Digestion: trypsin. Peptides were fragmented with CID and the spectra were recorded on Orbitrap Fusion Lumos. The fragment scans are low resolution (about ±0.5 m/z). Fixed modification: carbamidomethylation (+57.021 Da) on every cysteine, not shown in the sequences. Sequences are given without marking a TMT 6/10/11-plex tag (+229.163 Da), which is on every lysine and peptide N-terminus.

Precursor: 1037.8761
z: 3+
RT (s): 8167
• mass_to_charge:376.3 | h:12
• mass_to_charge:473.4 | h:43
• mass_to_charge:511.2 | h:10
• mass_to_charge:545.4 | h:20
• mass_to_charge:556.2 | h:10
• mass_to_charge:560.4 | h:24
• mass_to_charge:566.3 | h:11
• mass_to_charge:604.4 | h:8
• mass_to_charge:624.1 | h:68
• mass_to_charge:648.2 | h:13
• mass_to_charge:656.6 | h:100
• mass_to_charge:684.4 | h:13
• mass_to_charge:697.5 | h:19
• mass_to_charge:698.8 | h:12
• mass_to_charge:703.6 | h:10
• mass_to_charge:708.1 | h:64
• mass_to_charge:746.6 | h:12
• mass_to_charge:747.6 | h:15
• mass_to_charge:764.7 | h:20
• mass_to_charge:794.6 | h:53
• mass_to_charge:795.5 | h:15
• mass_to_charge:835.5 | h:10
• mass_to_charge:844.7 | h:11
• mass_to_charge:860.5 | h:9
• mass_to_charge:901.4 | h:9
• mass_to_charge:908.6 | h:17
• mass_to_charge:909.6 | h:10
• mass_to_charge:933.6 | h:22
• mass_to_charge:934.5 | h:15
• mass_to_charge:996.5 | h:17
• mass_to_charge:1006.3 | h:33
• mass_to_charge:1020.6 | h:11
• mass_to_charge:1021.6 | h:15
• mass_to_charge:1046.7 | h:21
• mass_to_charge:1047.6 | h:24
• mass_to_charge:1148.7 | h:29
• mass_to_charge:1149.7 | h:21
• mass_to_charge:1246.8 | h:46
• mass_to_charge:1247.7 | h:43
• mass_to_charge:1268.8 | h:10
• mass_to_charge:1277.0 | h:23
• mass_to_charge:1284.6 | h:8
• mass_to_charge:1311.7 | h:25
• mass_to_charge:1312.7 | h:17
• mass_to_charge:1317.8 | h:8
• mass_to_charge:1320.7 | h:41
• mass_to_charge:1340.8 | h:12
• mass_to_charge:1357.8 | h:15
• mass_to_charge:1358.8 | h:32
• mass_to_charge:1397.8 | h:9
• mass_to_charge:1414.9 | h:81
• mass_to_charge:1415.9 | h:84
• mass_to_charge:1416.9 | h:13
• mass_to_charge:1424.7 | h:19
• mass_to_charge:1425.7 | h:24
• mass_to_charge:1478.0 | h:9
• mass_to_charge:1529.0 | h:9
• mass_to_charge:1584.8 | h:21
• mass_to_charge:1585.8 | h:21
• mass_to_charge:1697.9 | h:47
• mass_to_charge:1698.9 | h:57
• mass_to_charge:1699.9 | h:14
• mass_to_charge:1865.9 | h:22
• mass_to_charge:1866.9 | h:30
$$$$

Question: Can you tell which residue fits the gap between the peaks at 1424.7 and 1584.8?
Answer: Subtraction gives 160.1, which matches the residue mass of cysteine (C) with carbamidomethylation (160.0).

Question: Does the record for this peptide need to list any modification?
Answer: None to report.

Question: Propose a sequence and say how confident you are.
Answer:
1. TTLSNGGCQYLCLPAPQINPHSPK (firm, 99%)

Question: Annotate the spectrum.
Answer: 376.3 is y1+; 473.4 is y2+; 545.4 is b3+; 560.4 is y3+; 624.1 is y9++; 656.6 is b10++; 697.5 is y4+; 708.1 is y11++; 746.6 is b5+; 764.7 is y12++; 794.6 is y5+; 795.5 is y5+ iso1; 844.7 is y13++; 860.5 is b7+; 901.4 is y14++; 908.6 is y6+; 909.6 is y6+ iso1; 933.6 is b15++; 1020.6 is b8+; 1021.6 is y7+; 1046.7 is y16++; 1148.7 is b9+; 1246.8 is y9+; 1247.7 is y9+ iso1; 1277.0 is b21++; 1284.6 is y21++; 1317.8 is y10+; 1340.8 is y22++; 1397.8 is y11-NH3+; 1414.9 is y11+; 1415.9 is y11+ iso1; 1424.7 is b11+; 1584.8 is b12+; 1585.8 is b12+ iso1; 1697.9 is b13+; 1698.9 is b13+ iso1; 1865.9 is b15+; 1866.9 is b15+ iso1